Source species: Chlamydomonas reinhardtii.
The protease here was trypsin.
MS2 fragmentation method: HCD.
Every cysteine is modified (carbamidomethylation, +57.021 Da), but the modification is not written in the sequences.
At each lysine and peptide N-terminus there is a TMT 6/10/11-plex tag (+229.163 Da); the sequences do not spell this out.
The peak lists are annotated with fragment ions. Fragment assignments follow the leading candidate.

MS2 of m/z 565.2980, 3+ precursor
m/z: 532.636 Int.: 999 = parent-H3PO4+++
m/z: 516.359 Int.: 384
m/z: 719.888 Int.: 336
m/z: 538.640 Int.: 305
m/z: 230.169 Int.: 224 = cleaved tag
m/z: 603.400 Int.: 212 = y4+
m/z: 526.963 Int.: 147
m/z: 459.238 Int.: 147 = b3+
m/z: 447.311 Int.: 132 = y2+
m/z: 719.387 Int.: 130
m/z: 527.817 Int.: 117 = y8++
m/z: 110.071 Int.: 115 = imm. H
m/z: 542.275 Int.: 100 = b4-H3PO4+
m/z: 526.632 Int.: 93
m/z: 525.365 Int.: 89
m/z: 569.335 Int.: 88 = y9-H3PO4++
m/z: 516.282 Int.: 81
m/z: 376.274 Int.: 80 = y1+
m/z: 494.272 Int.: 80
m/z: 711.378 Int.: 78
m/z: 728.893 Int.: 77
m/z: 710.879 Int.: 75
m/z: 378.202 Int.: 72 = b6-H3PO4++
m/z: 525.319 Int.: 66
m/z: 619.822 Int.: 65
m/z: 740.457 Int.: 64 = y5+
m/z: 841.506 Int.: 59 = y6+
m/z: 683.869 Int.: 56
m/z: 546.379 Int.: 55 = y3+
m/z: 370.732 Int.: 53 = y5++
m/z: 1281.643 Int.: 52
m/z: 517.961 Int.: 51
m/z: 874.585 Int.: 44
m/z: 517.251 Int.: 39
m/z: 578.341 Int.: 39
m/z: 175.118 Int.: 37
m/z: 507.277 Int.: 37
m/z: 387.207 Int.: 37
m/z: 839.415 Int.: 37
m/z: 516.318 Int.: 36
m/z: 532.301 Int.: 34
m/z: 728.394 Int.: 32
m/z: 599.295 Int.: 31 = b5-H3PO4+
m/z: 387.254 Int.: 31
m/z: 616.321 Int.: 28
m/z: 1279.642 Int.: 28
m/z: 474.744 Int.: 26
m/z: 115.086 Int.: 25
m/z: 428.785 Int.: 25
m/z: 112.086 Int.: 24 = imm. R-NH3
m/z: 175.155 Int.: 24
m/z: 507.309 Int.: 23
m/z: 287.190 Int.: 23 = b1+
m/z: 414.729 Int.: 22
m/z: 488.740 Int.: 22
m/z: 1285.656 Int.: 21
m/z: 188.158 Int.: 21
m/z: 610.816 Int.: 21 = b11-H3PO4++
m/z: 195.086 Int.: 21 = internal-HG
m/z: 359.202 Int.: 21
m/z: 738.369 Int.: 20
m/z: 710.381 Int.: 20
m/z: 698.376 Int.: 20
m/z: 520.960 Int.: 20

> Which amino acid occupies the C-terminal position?
Residue: lysine (K).

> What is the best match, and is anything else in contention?
1. GGDT(+79.97)GRTHGVAK, almost certain

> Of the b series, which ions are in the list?
b1 and b3.